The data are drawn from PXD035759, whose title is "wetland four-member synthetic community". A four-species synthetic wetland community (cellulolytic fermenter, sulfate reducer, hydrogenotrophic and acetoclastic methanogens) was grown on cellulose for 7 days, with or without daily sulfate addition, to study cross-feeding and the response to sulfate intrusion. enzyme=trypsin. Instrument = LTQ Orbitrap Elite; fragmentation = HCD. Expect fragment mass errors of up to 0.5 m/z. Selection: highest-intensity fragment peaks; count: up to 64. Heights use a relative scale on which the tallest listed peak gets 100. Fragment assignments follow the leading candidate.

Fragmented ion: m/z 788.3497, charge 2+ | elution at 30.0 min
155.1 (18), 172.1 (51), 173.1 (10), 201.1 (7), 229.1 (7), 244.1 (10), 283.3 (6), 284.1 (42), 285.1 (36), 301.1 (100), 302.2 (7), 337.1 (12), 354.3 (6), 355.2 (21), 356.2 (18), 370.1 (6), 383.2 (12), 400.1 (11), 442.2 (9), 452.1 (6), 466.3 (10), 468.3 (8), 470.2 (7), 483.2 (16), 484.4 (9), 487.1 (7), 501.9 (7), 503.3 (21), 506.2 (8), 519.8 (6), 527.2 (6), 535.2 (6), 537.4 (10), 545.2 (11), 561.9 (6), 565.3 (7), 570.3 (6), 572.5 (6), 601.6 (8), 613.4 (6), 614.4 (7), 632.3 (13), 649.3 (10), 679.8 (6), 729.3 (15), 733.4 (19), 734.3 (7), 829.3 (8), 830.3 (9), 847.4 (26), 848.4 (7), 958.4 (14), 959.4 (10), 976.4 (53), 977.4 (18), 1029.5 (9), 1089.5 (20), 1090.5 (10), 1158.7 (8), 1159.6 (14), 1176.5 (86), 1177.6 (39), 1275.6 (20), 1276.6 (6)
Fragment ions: {"301.1": "b3", "1176.5": "y10", "976.4": "y8", "172.1": "b2", "284.1": "b3-NH3", "1177.6": "y10 M+1", "847.4": "y7", "503.3": "y4", "1275.6": "y11", "1089.5": "y9", "733.4": "y6", "356.2": "y3", "155.1": "b2-NH3", "977.4": "y8 M+1", "729.3": "b7", "958.4": "y8-H2O", "1159.6": "y10-NH3", "632.3": "y5", "383.2": "b4-NH3", "545.2": "y9(2+)", "400.1": "b4", "1090.5": "y9 M+1", "830.3": "y7-NH3", "829.3": "y7-H2O", "470.2": "b5-NH3", "734.3": "y6 M+1", "848.4": "y7 M+1", "614.4": "y5-H2O", "487.1": "b5", "1276.6": "y11 M+1", "283.3": "b3-H2O"}
Best candidate: GNEVSIENTEFAHE
Confidence: 0.99
Other candidates: n/a
Precursor mass error: -0.0 ppm
Explained intensity: 69%
Source protein: Phage tail region protein (Ccel_1502, B8I228)
Residues: 128-141
Observed mass: 1574.685 Da
Peptide ends: one end was not made by the enzyme